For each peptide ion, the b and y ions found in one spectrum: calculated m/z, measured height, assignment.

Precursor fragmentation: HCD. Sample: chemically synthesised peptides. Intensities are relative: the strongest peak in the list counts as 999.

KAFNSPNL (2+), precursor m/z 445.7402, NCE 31
132.102/649 (y(1)), 200.139/150 (b(2)), 246.145/300 (y(2)), 343.198/210 (y(3)), 347.208/180 (b(3))
461.251/190 (b(4)), 548.283/999 (b(5)), 645.336/100 (b(6)), 759.378/639 (b(7))

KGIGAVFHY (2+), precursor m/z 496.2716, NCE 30
182.081/100 (y(1)), 186.124/140 (b(2)), 283.142/20 (y(4)(2+)), 299.208/160 (b(3)), 319.140/869 (y(2))
356.229/20 (b(4)), 403.713/20 (y(7)(2+)), 405.735/639 (b(8)(2+)), 427.266/90 (b(5)), 432.224/20 (y(8)(2+))
466.208/310 (y(3)), 526.335/200 (b(6)), 565.277/90 (y(4)), 636.314/70 (y(5)), 673.403/999 (b(7))
693.336/470 (y(6)), 806.420/180 (y(7)), 810.462/130 (b(8)), 863.441/659 (y(8))

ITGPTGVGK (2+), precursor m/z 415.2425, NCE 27
204.134/40 (y(2)), 215.139/320 (b(2)), 279.666/60 (y(6)(2+)), 303.203/20 (y(3)), 308.177/40 (y(7)(2+))
358.701/70 (y(8)(2+)), 360.224/50 (y(4)), 461.272/30 (y(5)), 558.325/120 (y(6)), 615.346/999 (y(7))
716.394/629 (y(8))

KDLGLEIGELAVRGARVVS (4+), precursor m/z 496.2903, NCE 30
106.050/20 (y(1)), 244.129/20 (b(2)), 328.684/10 (b(6)(2+)), 357.213/20 (b(3)), 414.235/70 (b(4))
422.262/20 (y(8)(2+)), 442.933/30 (y(13)(3+)), 457.780/90 (y(9)(2+)), 514.322/180 (y(10)(2+)), 527.319/130 (b(5))
578.844/130 (y(11)(2+)), 607.354/999 (y(12)(2+)), 656.361/280 (b(6)), 663.896/250 (y(13)(2+)), 728.418/30 (y(14)(2+))
769.445/20 (b(7))